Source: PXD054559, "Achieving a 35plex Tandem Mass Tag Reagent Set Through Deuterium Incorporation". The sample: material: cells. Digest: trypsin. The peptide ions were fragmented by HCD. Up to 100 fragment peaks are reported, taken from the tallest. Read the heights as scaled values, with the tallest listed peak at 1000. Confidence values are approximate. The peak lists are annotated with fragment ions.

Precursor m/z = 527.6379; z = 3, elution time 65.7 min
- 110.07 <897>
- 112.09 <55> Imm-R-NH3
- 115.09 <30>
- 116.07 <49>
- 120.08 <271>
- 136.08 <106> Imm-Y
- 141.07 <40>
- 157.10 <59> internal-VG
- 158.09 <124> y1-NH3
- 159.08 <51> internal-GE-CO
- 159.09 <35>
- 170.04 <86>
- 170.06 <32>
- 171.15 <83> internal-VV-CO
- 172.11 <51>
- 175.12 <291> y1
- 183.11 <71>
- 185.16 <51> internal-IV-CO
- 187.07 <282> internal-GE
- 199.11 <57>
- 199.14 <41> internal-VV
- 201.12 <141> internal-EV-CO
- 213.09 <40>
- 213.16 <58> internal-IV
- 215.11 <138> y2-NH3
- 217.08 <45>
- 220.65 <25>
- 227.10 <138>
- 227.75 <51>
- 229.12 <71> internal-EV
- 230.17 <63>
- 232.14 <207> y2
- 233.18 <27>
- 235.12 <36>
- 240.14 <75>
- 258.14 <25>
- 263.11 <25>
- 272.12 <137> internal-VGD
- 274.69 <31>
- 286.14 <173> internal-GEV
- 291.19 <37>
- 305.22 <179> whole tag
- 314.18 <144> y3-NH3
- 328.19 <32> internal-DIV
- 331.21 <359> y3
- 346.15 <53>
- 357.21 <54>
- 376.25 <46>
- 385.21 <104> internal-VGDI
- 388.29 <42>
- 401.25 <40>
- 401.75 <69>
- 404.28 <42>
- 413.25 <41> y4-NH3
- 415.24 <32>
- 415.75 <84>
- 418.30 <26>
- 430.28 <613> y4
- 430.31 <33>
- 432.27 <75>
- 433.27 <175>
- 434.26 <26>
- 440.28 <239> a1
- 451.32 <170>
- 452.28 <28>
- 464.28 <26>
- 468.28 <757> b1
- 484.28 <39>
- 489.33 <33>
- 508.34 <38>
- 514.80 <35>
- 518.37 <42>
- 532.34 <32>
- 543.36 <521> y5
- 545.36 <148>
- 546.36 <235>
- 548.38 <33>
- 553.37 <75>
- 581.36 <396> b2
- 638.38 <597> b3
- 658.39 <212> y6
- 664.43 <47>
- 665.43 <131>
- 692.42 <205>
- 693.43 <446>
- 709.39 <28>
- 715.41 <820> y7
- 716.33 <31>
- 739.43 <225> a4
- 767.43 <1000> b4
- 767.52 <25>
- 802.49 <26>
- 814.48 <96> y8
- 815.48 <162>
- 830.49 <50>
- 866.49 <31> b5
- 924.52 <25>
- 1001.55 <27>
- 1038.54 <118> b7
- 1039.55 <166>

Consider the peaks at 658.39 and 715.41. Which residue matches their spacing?
Gap 57.02: glycine (G), residue mass 57.02.

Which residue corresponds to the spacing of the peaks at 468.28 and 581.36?
That is a gap of 113.08, so it matches leucine or isoleucine (L/I) (residue mass 113.08).

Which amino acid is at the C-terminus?
Arginine (R).

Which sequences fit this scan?
* [TMTpro]-YIGEVGDIVVGR - 99%

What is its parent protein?
Exosome complex component RRP4 (EXOSC2, Q13868), residues 76 to 87.

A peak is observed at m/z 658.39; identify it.
The peak at m/z 658.39 is y6: the last 6 residues (DIVVGR), charge 1+.